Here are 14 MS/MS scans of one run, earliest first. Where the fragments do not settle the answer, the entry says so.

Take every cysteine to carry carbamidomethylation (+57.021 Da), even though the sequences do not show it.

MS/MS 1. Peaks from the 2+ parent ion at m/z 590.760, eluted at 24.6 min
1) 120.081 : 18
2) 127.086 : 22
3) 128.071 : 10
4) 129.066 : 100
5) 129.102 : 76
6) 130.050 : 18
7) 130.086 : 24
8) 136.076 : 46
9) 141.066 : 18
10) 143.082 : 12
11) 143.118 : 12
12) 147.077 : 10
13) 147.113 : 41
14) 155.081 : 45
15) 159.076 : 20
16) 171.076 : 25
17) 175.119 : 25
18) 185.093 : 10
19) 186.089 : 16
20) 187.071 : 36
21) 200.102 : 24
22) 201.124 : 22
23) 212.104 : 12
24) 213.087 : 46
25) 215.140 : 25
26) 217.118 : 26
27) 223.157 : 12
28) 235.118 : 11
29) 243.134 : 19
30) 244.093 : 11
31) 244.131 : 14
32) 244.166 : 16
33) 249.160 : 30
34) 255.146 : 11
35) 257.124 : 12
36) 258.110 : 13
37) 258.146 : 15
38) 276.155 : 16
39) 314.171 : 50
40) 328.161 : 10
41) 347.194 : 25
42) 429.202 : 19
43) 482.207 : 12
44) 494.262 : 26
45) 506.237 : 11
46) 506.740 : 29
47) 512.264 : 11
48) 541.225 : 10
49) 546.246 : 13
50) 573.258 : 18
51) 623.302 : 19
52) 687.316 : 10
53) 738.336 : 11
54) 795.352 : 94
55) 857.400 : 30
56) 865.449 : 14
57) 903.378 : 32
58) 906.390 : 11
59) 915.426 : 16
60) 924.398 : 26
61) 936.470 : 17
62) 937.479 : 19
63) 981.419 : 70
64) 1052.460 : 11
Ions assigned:
147.113  y1
276.155  y2
347.194  y3
494.262  y4
623.302  y5
738.336  y6
795.352  y7
924.398  y8
981.419  y9
1052.460  y10
129.066  b2
200.102  b3
257.124  b4
129.102  y1-H2O
130.086  y1-NH3
258.146  y2-H2O
906.390  y8-H2O
482.207  y9-H2O²⁺
186.089  internal GAG
244.093  internal GEG
258.110  internal AGE
120.081  imm. F
ID: AGAGEGDEFAEK (99%)
Calculated mass: 1179.5044 Da
Explained intensity: 44%
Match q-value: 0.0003
Observed mass: 1179.505 Da
Order taken from the database: A1-G2

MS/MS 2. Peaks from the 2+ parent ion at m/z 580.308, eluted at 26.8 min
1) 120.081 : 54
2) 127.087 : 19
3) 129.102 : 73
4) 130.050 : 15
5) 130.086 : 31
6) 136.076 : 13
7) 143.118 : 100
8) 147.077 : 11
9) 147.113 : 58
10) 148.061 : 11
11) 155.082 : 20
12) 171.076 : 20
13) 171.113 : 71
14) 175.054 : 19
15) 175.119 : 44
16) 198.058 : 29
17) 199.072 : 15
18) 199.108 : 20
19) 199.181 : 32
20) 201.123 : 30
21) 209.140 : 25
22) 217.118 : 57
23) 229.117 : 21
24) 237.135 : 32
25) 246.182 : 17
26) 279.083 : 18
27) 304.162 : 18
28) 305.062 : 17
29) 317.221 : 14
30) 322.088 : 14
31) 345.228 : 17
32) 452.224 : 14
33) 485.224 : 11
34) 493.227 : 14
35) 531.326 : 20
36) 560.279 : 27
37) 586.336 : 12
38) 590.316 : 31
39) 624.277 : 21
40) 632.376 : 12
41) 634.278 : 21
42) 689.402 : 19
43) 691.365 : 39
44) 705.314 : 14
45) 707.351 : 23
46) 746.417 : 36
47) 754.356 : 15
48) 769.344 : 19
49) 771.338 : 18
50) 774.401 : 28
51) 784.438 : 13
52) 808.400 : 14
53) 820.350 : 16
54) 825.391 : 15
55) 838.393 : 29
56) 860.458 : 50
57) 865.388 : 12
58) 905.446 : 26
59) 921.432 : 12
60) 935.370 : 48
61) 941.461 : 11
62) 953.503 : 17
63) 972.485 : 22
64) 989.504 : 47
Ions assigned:
175.119  y1
345.228  y3
531.326  y5
632.376  y6
689.402  y7
746.417  y8
860.458  y9
989.504  y10
171.113  b2
972.485  y10-NH3
143.118  a2
ID: AVENGGTSVGIR (99%)
Calculated mass: 1158.5993 Da
Explained intensity: 26%
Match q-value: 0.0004
Observed mass: 1158.601 Da
Order taken from the database: A1-V2, S8-V9, G10-I11
Likely co-fragmented peptide: LLDDASAGDER, 2+, precursor 581.27. Ions: y2 304.162, y6 634.278, y7 705.314, y8 820.350, y9 935.370

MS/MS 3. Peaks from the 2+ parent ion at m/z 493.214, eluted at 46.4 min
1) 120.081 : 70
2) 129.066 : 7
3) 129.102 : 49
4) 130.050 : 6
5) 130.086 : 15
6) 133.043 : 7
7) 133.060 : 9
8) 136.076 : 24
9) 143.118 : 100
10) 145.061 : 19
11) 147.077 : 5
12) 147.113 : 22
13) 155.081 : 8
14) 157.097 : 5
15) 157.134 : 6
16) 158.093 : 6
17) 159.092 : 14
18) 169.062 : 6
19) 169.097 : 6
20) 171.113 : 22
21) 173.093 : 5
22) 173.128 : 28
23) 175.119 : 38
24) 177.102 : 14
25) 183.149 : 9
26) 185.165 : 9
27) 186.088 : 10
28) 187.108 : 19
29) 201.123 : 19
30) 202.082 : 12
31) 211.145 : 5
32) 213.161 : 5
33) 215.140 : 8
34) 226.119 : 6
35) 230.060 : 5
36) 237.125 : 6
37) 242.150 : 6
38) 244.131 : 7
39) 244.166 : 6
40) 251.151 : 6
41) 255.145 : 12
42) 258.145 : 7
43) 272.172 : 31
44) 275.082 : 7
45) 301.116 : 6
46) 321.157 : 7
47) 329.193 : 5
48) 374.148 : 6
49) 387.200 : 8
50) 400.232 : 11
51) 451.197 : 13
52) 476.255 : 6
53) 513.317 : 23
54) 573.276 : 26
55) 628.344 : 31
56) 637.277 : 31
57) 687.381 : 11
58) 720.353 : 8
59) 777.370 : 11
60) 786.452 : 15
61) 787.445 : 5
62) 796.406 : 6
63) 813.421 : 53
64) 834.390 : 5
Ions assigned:
175.119  y1
451.197  y3
637.277  y4
145.061  b2
202.082  b3
158.093  y1-NH3
387.200  y3-CH4SO
573.276  y4-CH4SO
777.370  y6-CH4SO
834.390  y7-CH4SO
120.081  imm. F
159.092  imm. W
ID: SGGFWM(+15.99)ER (99%)
Calculated mass: 984.4124 Da
Explained intensity: 26%
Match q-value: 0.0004
Observed mass: 984.413 Da
Order taken from the database: S1-G2, M6-E7

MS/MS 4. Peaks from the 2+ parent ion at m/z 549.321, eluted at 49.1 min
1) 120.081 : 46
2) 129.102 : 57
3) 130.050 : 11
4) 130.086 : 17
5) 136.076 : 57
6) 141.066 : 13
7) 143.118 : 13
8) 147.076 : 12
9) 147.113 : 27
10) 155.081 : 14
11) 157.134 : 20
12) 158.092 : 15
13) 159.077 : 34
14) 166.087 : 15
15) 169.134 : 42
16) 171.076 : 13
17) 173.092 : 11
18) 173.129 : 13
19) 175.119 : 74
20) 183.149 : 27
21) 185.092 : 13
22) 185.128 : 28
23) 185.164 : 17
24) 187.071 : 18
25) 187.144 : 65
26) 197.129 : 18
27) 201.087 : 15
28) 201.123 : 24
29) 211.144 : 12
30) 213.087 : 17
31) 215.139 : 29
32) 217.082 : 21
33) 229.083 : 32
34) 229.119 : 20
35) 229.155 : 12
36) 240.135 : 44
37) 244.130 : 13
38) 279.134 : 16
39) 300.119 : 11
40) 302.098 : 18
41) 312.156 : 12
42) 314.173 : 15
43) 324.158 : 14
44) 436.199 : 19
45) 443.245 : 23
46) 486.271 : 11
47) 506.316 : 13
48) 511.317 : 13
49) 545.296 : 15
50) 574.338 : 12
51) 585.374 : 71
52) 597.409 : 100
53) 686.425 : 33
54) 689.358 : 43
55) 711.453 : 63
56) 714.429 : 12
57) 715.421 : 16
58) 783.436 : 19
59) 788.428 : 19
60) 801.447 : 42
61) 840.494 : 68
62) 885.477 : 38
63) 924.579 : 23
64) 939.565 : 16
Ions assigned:
175.119  y1
597.409  y5
711.453  y6
840.494  y7
939.565  y8
159.077  b2
158.092  y1-NH3
141.066  b2-H2O
240.135  b3-H2O
ID: GTVENPILVR (99%)
Calculated mass: 1096.6241 Da
Explained intensity: 25%
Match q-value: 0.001
Observed mass: 1096.627 Da
Order taken from the database: G1-T2, P6-V9

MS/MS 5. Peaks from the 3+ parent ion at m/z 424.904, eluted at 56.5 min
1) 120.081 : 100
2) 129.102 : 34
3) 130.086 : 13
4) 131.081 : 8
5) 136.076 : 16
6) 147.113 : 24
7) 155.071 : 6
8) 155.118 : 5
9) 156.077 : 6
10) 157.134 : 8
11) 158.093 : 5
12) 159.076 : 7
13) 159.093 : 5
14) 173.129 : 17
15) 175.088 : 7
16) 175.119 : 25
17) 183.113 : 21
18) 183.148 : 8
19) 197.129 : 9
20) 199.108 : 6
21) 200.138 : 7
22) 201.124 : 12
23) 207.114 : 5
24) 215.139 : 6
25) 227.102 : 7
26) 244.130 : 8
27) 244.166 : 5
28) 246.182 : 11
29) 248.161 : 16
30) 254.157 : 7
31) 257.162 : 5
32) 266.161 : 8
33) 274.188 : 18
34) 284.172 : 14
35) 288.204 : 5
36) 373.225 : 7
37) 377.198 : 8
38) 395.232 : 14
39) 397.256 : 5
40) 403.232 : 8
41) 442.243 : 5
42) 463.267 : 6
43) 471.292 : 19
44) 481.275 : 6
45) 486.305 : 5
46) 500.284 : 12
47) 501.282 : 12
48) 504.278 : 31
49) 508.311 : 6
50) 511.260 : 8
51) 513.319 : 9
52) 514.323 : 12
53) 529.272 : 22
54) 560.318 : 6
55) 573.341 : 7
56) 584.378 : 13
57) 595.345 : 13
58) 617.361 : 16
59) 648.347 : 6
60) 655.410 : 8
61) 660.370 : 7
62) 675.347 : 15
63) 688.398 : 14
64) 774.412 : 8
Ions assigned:
147.113  y1
284.172  y2
397.256  y3
560.318  y4
675.347  y5
774.412  y6
129.102  y1-H2O
130.086  y1-NH3
266.161  y2-H2O
481.275  b5-H2O
200.138  a2
136.076  imm. Y
ID: QVLSAVDYLHK (90%)
Calculated mass: 1271.6874 Da
Explained intensity: 20%
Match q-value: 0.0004
Observed mass: 1271.690 Da
Order taken from the database: Q1-A5

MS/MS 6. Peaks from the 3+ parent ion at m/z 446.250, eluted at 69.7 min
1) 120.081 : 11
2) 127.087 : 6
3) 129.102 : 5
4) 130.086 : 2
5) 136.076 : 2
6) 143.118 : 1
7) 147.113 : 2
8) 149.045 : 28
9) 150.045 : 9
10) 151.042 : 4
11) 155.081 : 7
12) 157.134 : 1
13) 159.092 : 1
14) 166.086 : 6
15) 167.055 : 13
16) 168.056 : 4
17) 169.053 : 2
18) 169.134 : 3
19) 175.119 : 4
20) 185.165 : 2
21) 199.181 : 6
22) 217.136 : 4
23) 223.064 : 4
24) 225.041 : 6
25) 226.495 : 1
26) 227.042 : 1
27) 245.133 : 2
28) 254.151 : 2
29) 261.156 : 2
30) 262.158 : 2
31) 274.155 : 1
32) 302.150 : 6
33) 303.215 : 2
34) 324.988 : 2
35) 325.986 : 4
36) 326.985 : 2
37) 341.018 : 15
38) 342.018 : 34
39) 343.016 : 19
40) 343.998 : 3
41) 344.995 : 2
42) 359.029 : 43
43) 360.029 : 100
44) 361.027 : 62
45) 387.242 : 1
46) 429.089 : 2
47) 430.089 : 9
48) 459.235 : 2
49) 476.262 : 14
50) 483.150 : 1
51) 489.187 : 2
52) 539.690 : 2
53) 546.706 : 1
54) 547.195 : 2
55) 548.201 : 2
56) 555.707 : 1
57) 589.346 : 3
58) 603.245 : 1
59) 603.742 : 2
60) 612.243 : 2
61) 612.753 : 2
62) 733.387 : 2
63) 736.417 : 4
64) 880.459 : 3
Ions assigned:
175.119  y1
303.215  y2
733.387  y6
880.459  y7
245.133  b2
217.136  a2
120.081  imm. F
ID: IMLVFSEVDKR (90%)
Calculated mass: 1335.7221 Da
Explained intensity: 6%
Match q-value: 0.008
Observed mass: 1335.728 Da
Order taken from the database: I1-M2, L3-V4, S6-D9

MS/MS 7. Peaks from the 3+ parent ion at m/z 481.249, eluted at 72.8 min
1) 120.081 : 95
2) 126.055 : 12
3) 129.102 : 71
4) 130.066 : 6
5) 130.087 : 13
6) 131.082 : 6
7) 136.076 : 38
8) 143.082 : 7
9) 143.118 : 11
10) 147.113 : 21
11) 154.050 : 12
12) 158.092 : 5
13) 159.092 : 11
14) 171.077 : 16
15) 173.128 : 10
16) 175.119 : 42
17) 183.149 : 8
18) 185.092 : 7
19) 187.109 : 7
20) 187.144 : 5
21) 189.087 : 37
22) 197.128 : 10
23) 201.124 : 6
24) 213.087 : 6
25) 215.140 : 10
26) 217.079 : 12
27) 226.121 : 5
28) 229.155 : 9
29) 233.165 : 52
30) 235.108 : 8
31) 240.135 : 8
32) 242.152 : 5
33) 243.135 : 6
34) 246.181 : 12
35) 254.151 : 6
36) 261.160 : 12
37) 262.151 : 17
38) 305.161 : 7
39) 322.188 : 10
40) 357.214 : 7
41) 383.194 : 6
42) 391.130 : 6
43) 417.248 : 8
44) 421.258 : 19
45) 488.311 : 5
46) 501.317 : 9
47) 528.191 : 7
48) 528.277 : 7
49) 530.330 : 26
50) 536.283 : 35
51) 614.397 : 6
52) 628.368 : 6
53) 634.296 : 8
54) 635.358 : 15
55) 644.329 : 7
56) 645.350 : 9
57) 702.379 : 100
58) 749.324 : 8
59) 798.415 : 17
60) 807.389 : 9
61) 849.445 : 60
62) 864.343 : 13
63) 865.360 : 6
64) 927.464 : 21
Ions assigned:
175.119  y1
322.188  y2
421.258  y3
536.283  y4
635.358  y5
798.415  y6
927.464  y7
528.277  y8²⁺
217.079  b2
644.329  b6
807.389  b7
158.092  y1-NH3
305.161  y2-NH3
189.087  a2
120.081  imm. F
136.076  imm. Y
ID: SEGLKEYVDVFR (99%)
Calculated mass: 1440.7249 Da
Explained intensity: 35%
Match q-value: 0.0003
Observed mass: 1440.725 Da
Order taken from the database: S1-E2, G3-L4

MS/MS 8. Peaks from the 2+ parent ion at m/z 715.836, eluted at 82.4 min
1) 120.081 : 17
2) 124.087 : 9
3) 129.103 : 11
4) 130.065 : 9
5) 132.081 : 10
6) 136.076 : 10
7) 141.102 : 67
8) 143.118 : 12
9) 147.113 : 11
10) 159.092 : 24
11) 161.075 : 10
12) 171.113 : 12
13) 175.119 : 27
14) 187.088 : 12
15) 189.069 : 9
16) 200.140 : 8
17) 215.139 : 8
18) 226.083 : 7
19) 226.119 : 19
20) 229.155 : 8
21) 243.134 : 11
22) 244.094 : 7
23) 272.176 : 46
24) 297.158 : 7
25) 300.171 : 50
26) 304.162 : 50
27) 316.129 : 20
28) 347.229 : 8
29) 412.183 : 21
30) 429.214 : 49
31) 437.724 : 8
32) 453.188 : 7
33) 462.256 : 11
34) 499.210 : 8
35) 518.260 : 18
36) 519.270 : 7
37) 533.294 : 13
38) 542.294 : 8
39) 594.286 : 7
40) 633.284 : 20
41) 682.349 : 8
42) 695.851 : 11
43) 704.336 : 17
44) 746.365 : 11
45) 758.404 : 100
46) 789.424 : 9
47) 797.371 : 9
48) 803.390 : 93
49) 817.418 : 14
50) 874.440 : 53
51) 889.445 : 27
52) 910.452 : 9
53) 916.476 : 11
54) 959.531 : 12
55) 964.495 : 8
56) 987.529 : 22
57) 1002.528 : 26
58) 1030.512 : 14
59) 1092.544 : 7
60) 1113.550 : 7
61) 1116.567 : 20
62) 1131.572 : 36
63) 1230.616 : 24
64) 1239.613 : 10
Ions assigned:
147.113  y1
462.256  y4
797.371  y7
910.452  y8
189.069  b2
129.103  y1-H2O
161.075  a2
120.081  imm. F
136.076  imm. Y
ID: GMANFLDYGSIDK (90%)
Calculated mass: 1429.6548 Da
Explained intensity: 8%
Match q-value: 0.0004
Observed mass: 1429.657 Da
Order taken from the database: G1-M2, A3-F5, D7-G9, S10-D12
Likely co-fragmented peptide: RPYTEGLGLENIGLDVDER, 3+, precursor 716.03. Ions: y1 175.119, y2 304.162, y4 518.260, y5 633.284, b6 704.336, y6 746.365, y7 803.390, b7 817.418, b8 874.440, y8 916.476, b9 987.529, y9 1030.512, b10 1116.567, b11 1230.616

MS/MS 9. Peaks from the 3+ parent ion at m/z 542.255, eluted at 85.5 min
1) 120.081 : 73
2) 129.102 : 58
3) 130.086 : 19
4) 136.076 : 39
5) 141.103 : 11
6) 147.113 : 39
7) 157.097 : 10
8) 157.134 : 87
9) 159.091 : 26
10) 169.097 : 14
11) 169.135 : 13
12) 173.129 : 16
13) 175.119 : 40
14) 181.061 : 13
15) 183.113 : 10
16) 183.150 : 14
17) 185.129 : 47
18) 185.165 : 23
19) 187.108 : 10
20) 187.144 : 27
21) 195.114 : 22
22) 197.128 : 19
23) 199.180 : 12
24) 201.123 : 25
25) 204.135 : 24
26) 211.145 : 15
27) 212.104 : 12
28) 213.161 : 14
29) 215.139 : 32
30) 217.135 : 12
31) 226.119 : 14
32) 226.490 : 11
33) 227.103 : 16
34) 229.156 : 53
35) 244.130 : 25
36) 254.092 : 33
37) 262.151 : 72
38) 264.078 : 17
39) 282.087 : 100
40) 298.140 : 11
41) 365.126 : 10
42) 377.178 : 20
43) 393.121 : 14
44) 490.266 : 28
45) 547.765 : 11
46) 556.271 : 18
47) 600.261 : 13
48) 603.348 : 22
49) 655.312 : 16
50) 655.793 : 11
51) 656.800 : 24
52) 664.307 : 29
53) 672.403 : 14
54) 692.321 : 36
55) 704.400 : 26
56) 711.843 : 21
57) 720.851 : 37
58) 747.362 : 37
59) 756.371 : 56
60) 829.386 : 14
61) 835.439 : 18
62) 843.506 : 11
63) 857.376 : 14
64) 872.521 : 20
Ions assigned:
175.119  y1
262.151  y2
377.178  y3
490.266  y4
603.348  y5
704.400  y6
835.439  y7
136.076  imm. Y
ID: NM(+15.99)YDHLMTLLDSR (70%); else NMYDHLM(+15.99)TLLDSR (25%)
Same sequence; the site is what is uncertain.
Observed mass: 1623.743 Da

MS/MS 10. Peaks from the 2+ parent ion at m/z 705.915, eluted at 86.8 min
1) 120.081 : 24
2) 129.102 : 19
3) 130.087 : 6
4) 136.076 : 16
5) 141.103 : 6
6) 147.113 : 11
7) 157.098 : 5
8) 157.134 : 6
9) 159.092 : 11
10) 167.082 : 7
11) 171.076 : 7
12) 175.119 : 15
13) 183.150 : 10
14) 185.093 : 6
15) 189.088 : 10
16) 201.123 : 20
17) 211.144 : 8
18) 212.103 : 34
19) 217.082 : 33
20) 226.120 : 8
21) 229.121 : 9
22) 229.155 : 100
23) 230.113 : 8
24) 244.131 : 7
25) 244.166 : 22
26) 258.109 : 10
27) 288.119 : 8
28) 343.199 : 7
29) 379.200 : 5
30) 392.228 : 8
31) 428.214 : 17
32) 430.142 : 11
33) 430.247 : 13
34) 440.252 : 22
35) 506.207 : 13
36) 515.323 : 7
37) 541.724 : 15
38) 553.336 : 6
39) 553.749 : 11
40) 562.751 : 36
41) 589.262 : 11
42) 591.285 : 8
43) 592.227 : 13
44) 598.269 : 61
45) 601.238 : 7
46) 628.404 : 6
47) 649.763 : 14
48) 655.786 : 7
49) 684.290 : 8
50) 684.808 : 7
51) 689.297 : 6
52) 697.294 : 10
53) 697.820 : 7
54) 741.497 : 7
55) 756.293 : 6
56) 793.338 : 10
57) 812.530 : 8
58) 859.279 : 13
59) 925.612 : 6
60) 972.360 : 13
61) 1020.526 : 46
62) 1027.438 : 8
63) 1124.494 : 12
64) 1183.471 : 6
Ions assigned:
147.113  y1
244.166  y2
515.323  y5
628.404  y6
741.497  y7
812.530  y8
925.612  y9
229.121  b2
129.102  y1-H2O
130.087  y1-NH3
201.123  a2
ID: VEQELALLGTLPK (90%)
Calculated mass: 1409.8130 Da
Explained intensity: 13%
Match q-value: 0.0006
Observed mass: 1409.815 Da
Order taken from the database: V1-E2, Q3-E4, G9-L11

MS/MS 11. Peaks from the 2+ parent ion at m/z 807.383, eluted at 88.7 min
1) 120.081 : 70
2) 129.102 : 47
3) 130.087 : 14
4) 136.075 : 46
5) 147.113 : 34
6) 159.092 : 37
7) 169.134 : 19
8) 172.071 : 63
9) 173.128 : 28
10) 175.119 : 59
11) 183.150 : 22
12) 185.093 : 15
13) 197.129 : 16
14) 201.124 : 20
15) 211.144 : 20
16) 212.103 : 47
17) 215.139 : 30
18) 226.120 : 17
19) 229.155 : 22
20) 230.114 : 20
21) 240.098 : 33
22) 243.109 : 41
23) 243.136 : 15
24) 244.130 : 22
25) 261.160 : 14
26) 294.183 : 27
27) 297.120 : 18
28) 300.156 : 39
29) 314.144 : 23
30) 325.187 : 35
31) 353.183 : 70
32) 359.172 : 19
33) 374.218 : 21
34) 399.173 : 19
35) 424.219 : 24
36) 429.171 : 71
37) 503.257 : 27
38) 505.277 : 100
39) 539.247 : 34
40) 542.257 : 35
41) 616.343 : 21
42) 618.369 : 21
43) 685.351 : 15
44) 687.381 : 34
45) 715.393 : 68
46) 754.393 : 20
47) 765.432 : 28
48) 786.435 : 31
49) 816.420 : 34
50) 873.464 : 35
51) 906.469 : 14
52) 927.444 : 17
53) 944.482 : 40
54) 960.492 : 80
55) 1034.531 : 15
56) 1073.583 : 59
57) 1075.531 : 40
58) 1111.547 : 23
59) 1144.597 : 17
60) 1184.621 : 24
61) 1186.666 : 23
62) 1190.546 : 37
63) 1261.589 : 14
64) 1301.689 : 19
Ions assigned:
175.119  y1
374.218  y3
503.257  y4
616.343  y5
687.381  y6
816.420  y7
944.482  y8
1075.531  y9
1190.546  y10
1261.589  y11
240.098  b2
353.183  b3
424.219  b4
539.247  b5
212.103  a2
325.187  a3
300.156  internal LAD
ID: (-17.03)-QQLADMQEALEQAR (99%)
Calculated mass: 1612.7515 Da
Explained intensity: 29%
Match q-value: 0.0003
Observed mass: 1612.751 Da
Order taken from the database: Q1-Q2, Q12-A13

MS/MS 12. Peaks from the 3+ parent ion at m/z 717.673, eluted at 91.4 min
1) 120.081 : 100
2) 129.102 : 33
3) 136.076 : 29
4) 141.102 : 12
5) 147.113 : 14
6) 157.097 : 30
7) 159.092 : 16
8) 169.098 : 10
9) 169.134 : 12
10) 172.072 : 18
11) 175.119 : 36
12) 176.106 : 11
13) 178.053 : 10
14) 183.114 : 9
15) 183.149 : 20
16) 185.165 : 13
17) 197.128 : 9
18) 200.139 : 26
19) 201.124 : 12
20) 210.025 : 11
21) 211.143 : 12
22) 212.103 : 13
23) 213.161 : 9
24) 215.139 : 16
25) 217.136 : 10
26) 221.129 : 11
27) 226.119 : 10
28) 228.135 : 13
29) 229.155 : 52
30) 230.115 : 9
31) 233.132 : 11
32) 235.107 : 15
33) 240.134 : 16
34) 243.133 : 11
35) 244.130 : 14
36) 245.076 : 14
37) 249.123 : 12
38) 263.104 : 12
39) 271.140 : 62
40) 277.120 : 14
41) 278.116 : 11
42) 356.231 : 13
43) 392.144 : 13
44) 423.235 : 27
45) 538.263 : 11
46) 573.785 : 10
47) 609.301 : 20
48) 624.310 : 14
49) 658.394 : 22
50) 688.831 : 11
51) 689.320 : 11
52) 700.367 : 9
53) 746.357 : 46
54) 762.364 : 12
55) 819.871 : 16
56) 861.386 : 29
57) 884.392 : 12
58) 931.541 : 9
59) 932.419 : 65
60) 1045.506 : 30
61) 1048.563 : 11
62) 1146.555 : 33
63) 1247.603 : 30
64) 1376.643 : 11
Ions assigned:
175.119  y1
423.235  y3
538.263  y4
609.301  y5
746.357  y6
861.386  y7
932.419  y8
1045.506  y9
1146.555  y10
573.785  y10²⁺
1247.603  y11
624.310  y11²⁺
1376.643  y12
688.831  y12²⁺
762.364  y13²⁺
819.871  y14²⁺
884.392  y15²⁺
157.097  b2
271.140  b3
129.102  a2
172.072  internal GN
197.128  internal TI-H2O
200.139  internal NL-CO
215.139  internal TI
221.129  internal TF-CO
228.135  internal NL
235.107  internal DF-CO
243.133  internal LE
245.076  internal ED
249.123  internal TF
263.104  internal DF
277.120  internal FE
392.144  internal EDF
120.081  imm. F
ID: VGNLEDFETTIADHADTFR (99%)
Calculated mass: 2149.9916 Da
Explained intensity: 66%
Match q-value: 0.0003
Observed mass: 2149.997 Da
Order taken from the database: V1-G2, T17-F18

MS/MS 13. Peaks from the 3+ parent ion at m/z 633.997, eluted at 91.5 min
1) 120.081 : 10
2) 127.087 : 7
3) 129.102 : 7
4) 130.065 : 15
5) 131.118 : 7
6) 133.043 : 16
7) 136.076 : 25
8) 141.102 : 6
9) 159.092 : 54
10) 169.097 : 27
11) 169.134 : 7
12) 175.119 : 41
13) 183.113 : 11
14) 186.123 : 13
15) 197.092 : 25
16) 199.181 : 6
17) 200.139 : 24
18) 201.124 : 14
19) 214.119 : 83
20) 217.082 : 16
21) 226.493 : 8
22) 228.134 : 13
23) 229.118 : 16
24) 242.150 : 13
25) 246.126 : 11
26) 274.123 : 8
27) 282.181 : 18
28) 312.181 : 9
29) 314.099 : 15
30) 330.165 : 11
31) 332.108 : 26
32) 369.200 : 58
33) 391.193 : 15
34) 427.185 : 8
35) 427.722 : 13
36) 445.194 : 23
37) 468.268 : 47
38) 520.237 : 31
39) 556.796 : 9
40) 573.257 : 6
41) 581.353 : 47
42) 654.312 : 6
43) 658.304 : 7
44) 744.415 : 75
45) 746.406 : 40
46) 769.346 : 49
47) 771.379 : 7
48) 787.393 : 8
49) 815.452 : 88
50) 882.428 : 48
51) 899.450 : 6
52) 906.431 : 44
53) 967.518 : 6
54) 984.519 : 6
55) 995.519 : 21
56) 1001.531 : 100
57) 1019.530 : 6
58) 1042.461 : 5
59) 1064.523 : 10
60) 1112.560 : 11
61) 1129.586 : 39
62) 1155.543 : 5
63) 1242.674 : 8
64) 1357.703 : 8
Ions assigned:
175.119  y1
312.181  y2
369.200  y3
468.268  y4
581.353  y5
744.415  y6
815.452  y7
1001.531  y8
1129.586  y9
1242.674  y10
1357.703  y11
787.393  y13²⁺
214.119  b2
658.304  b6
899.450  b8
1112.560  y9-NH3
197.092  b2-NH3
882.428  b8-NH3
186.123  a2
200.139  internal NL-CO
201.124  internal LD-CO
217.082  internal DT
228.134  internal NL
229.118  internal LD
242.150  internal LQ
314.099  internal DTD-H2O
330.165  internal LDT
332.108  internal DTD
445.194  internal LDTD
136.076  imm. Y
159.092  imm. W
ID: VNLDTDLQWAYLVGHR (99%)
Calculated mass: 1898.9639 Da
Explained intensity: 68%
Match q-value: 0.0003
Observed mass: 1898.969 Da
Order taken from the database: V1-N2, D4-T5
Likely co-fragmented peptide: GPVREDDILCLLESER, 3+, precursor 634.32. Ions: y3 391.193, y4 520.237, y6 746.406, b7 769.346, y7 906.431, b9 995.519, b10 1155.543

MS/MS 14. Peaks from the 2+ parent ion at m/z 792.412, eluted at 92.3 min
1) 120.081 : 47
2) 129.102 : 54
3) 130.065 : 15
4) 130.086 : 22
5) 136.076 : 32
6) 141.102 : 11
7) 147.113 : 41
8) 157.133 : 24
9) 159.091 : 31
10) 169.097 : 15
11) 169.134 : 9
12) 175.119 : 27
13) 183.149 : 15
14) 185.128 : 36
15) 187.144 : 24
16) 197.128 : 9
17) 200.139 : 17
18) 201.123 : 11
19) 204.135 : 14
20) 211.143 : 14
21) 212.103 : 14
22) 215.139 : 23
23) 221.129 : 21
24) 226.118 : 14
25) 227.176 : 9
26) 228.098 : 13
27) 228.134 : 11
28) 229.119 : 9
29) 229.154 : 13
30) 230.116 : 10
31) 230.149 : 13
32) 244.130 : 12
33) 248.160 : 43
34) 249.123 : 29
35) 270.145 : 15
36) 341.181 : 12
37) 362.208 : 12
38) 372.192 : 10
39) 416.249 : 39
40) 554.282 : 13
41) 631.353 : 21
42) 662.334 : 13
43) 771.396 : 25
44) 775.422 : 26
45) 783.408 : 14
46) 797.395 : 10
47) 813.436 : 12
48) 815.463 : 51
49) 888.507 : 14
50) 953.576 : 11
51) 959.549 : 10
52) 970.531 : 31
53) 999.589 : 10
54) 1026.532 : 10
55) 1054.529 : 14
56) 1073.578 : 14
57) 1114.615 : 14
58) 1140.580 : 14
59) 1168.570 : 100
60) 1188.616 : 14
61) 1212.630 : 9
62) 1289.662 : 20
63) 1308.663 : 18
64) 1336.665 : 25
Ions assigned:
147.113  y1
248.160  y2
416.249  y4
1212.630  y10
372.192  b3
771.396  b6
1054.529  b8
1168.570  b9
1336.665  b11
129.102  y1-H2O
130.086  y1-NH3
230.149  y2-H2O
1026.532  a8
1140.580  a9
1308.663  a11
783.408  precursor-H2O²⁺
270.145  internal PAT
554.282  internal RPWN
120.081  imm. F
159.091  imm. W
ID: (-17.03)-QFLGWRPWNPATK (99%)
Calculated mass: 1582.8045 Da
Explained intensity: 43%
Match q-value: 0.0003
Observed mass: 1582.809 Da
Order taken from the database: Q1-L3, G4-R6, P7-W8, P10-A11

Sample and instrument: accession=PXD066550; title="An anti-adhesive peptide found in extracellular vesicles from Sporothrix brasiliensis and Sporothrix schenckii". The sample was obtained from Sporothrix sp. Extracellular vesicles were isolated from two sporotrichosis agents, Sporothrix brasiliensis and Sporothrix schenckii, grown on solid medium, and their protein cargo was characterised by label-free proteomics to find shared and species-specific components. Three biological replicates per species were run, mostly in technical duplicate. Proteolysis: trypsin. Instrument used: Orbitrap Exploris 480. Fragmentation used: HCD.